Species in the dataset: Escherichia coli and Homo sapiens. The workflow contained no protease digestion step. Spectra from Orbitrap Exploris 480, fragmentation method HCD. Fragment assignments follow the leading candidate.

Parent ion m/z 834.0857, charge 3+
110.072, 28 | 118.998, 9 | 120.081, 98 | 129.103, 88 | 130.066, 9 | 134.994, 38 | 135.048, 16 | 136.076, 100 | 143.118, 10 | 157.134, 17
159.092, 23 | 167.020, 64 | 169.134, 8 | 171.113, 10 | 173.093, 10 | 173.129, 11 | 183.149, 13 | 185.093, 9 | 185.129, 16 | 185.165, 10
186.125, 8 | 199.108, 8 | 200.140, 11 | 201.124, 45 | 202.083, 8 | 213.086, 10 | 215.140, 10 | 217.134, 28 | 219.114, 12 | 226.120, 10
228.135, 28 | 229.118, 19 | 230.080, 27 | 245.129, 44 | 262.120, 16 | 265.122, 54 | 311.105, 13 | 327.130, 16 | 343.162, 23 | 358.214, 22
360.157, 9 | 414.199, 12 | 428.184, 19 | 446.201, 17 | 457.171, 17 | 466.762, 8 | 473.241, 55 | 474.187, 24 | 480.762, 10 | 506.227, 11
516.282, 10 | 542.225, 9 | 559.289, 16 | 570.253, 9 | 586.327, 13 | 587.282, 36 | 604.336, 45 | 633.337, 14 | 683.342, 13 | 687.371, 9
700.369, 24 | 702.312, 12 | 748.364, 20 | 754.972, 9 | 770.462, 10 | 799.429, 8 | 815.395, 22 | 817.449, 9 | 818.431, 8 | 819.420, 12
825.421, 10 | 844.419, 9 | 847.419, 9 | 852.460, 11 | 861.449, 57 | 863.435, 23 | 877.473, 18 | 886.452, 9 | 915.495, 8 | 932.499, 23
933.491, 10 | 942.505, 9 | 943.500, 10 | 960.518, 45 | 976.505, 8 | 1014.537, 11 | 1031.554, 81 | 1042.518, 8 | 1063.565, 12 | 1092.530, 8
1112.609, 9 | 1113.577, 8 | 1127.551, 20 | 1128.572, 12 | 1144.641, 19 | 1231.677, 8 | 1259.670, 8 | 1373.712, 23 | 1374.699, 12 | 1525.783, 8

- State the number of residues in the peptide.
  22 residues.

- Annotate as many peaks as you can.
  265.12 is y2 +M[+15.9949]V; 428.18 is y3 +Y; 542.23 is y4 +N; 1127.55 is y9; 262.12 is b2 +FN; 633.34 is b6; 748.36 is b7 +D; 861.45 is b8 +I; 960.52 is b9 +V; 480.76 is b9(2+); 1031.55 is b10 +A; 516.28 is b10(2+); 1144.64 is b11 +I; 1373.71 is b13 +ND; 201.12 is y2-CH4SO; 844.42 is b8-NH3; 942.51 is b9-H2O; 1014.54 is b10-NH3; 327.13 is int. NDP; 343.16 is int. IND; 358.21 is int. PFI; 360.16 is int. DPF; 414.20 is int. AIND; 473.24 is int. DPFI; 506.23 is int. DLNY; 586.33 is int. PFIDL; 700.37 is int. PFIDLN; 120.08 is imm. F; 136.08 is imm. Y

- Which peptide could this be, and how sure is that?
  FNSGKVDIVAINDPFIDLNYM[+15.9949]V [0.99]

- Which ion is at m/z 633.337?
  m/z 633.337 is due to b6, that is, the first 6 residues (FNSGKV), charge 1+.